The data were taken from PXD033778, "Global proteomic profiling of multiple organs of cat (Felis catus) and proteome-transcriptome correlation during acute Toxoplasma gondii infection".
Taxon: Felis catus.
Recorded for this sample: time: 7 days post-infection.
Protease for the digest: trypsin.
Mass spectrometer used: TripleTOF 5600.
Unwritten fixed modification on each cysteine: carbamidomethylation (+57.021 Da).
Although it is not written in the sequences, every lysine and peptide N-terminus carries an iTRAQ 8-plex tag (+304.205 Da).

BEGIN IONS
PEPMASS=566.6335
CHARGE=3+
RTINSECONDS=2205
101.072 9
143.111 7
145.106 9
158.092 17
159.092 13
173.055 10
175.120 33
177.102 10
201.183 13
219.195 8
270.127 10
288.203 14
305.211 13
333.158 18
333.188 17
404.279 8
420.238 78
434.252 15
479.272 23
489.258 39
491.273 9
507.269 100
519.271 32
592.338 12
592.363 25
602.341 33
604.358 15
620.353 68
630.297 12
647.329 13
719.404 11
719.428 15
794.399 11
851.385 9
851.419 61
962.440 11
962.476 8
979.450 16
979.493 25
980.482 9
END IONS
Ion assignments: y1 +R = 175.120; y3 +GT = 333.188; y4 +W = 519.271; y5 +Q = 647.329; y6 +F = 794.399; y7 +G = 851.419; y8 +Q = 979.493; b1 +D = 420.238; b2 +S = 507.269; b3 +I = 620.353; b4 +V = 719.428; y1-NH3 = 158.092; y5-NH3 = 630.297; y8-NH3 = 962.440; b2-H2O = 489.258; b3-H2O = 602.341; a2 = 479.272; a3 = 592.363; internal QGF = 333.158; Imm-Q = 101.072; Imm-W = 159.092; whole tag = 305.211
Top candidate: DSIVQGFQWGTR
Match probability: 0.99
Other candidates: n/a
Modifications: only the fixed ones
Bonds covered: 10 of 11
From protein: 116 kDa U5 small nuclear ribonucleoprotein component (EFTUD2, A0ABI7WSW4)
Position in protein: 773-784
Organism: Felis catus
Order not shown by the fragments: G10-T11